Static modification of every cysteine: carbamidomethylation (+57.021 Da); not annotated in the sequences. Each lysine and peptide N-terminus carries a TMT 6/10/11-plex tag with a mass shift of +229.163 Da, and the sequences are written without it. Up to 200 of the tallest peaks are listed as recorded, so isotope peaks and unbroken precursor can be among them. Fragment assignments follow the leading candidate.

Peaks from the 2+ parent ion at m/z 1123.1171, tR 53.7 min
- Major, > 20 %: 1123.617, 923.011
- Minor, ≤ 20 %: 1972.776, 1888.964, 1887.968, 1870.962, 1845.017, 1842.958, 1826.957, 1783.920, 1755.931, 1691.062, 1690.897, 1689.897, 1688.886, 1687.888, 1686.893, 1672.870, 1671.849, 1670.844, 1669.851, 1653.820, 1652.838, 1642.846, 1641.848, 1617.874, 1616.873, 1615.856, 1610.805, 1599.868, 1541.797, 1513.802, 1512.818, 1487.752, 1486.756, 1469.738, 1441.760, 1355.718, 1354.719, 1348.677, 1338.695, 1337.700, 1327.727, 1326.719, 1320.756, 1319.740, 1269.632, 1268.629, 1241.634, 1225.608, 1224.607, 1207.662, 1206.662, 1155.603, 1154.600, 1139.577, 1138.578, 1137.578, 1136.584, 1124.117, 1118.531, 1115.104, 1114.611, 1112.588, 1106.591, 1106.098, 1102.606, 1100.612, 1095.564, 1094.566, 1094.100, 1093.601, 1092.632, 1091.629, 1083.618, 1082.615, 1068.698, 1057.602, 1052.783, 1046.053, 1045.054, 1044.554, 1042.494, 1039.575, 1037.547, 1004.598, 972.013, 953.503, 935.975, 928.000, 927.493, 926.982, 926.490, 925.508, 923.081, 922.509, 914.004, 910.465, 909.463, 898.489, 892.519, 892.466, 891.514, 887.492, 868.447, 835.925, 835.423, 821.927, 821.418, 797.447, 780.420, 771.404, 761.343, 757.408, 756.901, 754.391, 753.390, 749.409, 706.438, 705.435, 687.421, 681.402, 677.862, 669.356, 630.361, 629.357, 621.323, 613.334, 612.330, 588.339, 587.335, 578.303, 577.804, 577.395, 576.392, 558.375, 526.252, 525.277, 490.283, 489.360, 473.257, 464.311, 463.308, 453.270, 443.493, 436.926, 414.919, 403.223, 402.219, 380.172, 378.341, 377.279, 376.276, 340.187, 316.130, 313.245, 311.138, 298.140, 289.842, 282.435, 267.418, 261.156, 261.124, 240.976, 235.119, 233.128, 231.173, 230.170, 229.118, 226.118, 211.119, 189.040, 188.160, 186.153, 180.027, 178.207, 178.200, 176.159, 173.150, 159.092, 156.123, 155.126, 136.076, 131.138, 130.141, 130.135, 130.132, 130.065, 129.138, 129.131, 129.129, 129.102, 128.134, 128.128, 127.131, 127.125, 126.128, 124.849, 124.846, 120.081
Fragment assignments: 126.128 [reporter ion], 127.125 [reporter ion], 127.131 [reporter ion], 128.128 [reporter ion], 128.134 [reporter ion], 129.129 [reporter ion], 129.131 [reporter ion], 129.138 [reporter ion], 130.132 [reporter ion], 130.135 [reporter ion], 130.141 [reporter ion], 131.138 [reporter ion], 159.092 [W immonium], 230.170 [tag ion], 231.173 [tag ion iso1], 298.140 [internal PAE], 376.276 [y1], 377.279 [y1 iso1], 402.219 [b2], 403.223 [b2 iso1], 463.308 [y2], 464.311 [y2 iso1], 473.257 [b3], 526.252 [internal PAEID], 576.392 [y3], 577.395 [y3 iso1], 577.804 [b9^2], 578.303 [b9^2 iso1], 612.330 [b4-NH3], 613.334 [b4-NH3 iso1], 621.323 [b10^2], 629.357 [b4], 630.361 [b4 iso1], 669.356 [b11-NH3^2], 677.862 [b11^2], 687.421 [y4-H2O], 705.435 [y4], 706.438 [y4 iso1], 780.420 [b6-NH3], 797.447 [b6], 835.423 [b13^2], 891.514 [y5], 892.519 [y5 iso1], 898.489 [a7], 909.463 [b7-NH3], 910.465 [b7-NH3 iso1], 914.004 [y14-NH3^2], 922.509 [y14^2], 926.490 [b7], 927.493 [b7 iso1], 1004.598 [y6], 1039.575 [b8], 1091.629 [y7], 1092.632 [y7 iso1], 1114.611 [precursor-NH3^2], 1115.104 [precursor-NH3^2 iso1], 1136.584 [b9-H2O], 1137.578 [b9-NH3], 1138.578 [b9-NH3 iso1], 1139.577 [b9-NH3 iso2], 1154.600 [b9], 1155.603 [b9 iso1], 1206.662 [y8], 1224.607 [b10-NH3], 1241.634 [b10], 1319.740 [y9], 1326.719 [a11], 1327.727 [a11 iso1], 1337.700 [b11-NH3], 1338.695 [b11-NH3 iso1], 1354.719 [b11], 1355.718 [b11 iso1], 1616.873 [y12], 1641.848 [a13], 1669.851 [b13], 1670.844 [b13 iso1], 1671.849 [b13 iso2]
Call: GDARPAEIDSLWEISK (very strong, 99%)
Elemental formula: C94[13C]8H163N23[15N]2O31; Precursor error: +1.8 ppm; Intensity explained: 49%; Bonds covered: 13 of 15; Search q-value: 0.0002; Protein: NADH dehydrogenase [ubiquinone] flavoprotein 1, mitochondrial (Ndufv1, Q91YT0); Position in protein: 402-417; Organism: Mus musculus; Measured neutral mass: 2244.220 Da; Residues the ladder does not order: G1-D2, P5-A6

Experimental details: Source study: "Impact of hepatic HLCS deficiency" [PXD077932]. The sample is from Mus musculus. Recorded for this sample: run type: fraction series; material: liver; genotype: Hlcs floxed; time: 24 h fasted; tmt mix: eGFP-injected control and iCre-injected Hlcs liver knockout; fraction: 2. Digestion enzyme: trypsin. Acquisition: HCD on Orbitrap Fusion Lumos.